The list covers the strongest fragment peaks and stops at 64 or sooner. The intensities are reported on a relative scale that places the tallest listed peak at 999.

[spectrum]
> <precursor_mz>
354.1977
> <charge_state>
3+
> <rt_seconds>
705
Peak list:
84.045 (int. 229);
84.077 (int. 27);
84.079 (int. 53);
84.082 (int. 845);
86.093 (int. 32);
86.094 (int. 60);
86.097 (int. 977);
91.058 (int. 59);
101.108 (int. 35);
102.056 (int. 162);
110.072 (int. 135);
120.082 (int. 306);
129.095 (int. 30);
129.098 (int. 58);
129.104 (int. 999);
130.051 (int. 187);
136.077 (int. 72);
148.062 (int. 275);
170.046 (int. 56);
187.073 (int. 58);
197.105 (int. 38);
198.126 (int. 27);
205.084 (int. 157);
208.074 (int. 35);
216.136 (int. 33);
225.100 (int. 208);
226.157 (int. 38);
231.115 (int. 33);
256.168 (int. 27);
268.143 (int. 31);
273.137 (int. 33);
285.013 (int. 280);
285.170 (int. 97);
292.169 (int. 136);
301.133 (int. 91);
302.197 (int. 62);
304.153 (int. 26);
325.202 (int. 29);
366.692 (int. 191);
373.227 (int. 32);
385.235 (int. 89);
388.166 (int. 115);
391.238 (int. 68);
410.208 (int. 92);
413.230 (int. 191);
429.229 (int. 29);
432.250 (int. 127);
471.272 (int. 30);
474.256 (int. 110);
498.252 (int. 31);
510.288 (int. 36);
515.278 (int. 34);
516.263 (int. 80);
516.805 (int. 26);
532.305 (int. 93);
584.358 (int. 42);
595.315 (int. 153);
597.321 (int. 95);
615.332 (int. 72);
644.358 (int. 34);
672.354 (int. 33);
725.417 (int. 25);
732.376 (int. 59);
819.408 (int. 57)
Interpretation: IKSHYKVGE (99%)
PTMs: none
Matched intensity: 53%
Observed mass: 1059.571 Da
Termini: one end was not made by the enzyme
Peak assignments:
y1 +E	148.06
y2 +G	205.08
y3 +V	304.15
y4 +K	432.25
y5 +Y	595.32
y6 +H	732.38
y6++	366.69
y7 +S	819.41
y7++	410.21
y8++ +K	474.26
y1-H2O	130.05
y2-H2O	187.07
internal SHY	388.17
internal YKV	391.24
internal HYK	429.23
internal KSHY	516.26
imm E-H2O	84.05
imm K-NH3	84.08
imm L/I	86.10
imm K	101.11
imm E	102.06
imm H	110.07
imm Y	136.08

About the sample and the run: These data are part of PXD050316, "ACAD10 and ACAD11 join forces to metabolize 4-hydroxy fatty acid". The sample material stems from Homo sapiens. Proteins were proteolysed with Glu-C. Peptides were fragmented with HCD and the spectra were recorded on Orbitrap Fusion Lumos.